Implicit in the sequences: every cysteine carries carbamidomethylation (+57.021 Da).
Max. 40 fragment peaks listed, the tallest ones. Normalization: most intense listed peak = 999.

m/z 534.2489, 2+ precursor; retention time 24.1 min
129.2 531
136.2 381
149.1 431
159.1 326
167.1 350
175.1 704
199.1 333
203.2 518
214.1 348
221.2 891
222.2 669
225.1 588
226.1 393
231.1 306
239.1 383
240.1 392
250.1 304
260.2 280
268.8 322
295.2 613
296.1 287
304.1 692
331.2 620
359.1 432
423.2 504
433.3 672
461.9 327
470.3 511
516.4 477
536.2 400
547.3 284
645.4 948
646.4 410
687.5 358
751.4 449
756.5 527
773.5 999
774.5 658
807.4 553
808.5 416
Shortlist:
  M(ox)M(ox)QIVEER [0.99]
PTMs: oxidation on M1 and oxidation on M2
Calculated mass: 1066.4787 Da
Error: +4.2 ppm
Share of listed intensity explained: 30%
Backbone bonds with an ion: 6 of 7
Source protein: RNA-editing substrate-binding complex 8 protein HEAT repeats domain-containing protein (Tb10.6k15.0150, Q389W4)
Residues: 212-219
Protein's organism: Trypanosoma brucei
Fragment ions: y1 (175.1), b2 (295.2), y2 (304.1), b3 (423.2), y3 (433.3), b4 (536.2), y5 (645.4), y5 13C (646.4), y6 (773.5)

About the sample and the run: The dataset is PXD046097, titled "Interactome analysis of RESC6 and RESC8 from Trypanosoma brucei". Source organism: Trypanosoma brucei. Sample conditions: strain: procyclic form 29-13; material: mitochondrial extract; extract: streptavidin pulldown of biotinylated proteins; genotype: RESC8-TurboID, RESC14 RNAi. Digestion was done with trypsin. Run on Orbitrap Fusion Lumos, fragmented with HCD. Fragment m/z values are accurate only to about 0.5.